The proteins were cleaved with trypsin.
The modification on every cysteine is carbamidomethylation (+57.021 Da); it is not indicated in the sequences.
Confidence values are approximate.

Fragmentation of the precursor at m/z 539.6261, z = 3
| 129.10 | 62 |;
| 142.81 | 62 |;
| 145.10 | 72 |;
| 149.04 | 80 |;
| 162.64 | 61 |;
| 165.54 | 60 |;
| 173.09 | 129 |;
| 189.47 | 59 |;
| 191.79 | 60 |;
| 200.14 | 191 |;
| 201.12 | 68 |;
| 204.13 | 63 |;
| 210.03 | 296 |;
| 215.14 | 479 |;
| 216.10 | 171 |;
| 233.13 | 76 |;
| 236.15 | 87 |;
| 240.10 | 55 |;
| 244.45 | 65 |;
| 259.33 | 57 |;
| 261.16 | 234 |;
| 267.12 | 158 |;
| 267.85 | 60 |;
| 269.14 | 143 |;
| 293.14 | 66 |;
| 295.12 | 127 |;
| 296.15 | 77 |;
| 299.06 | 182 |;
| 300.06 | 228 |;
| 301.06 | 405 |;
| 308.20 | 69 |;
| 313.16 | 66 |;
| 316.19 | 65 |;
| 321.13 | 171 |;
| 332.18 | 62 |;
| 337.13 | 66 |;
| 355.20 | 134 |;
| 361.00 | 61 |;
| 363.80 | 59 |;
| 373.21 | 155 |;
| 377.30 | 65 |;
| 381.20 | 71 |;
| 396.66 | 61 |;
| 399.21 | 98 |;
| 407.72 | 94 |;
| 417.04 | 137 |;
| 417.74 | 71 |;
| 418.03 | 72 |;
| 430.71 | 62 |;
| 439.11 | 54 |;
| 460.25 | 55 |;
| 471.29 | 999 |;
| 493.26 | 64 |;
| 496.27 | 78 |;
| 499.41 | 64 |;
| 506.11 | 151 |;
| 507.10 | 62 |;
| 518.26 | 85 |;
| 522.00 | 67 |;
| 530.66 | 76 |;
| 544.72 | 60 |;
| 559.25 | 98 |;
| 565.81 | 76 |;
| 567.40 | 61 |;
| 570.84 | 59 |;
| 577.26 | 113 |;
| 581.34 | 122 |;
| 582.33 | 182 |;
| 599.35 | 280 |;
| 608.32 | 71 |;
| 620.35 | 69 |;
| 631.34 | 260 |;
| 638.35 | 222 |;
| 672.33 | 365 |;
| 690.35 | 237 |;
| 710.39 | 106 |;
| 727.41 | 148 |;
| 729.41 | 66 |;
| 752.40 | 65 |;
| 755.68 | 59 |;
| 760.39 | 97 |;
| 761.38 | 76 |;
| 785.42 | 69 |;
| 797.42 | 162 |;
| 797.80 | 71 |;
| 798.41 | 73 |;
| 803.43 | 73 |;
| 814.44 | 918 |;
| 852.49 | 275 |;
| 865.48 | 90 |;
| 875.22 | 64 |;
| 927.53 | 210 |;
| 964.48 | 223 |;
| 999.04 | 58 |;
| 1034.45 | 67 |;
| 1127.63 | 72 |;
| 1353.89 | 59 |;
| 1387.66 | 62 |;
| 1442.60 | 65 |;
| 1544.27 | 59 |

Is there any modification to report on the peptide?
None to report.

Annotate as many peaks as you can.
y2 +GK 204.13, y3 +G 261.16, y5 +PL 471.29, y5²⁺ 236.15, y6 +Q 599.35, y7 +Q 727.41, y8 +S 814.44, y8²⁺ 407.72, y9 +I 927.53, y11 +SL 1127.63, b2 +AT 173.09, b6 577.26, b7 +L 690.35, b8 +I 803.43, y1-H2O 129.10, y6-NH3 582.33, y7-NH3 710.39, y8-NH3 797.42, y8-NH3²⁺ 399.21, b6-H2O 559.25, b7-H2O 672.33, b8-H2O 785.42, a2 145.10

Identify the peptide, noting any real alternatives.
ATGPYSLISQQPLGGK
Assignment confidence: near certain, 99%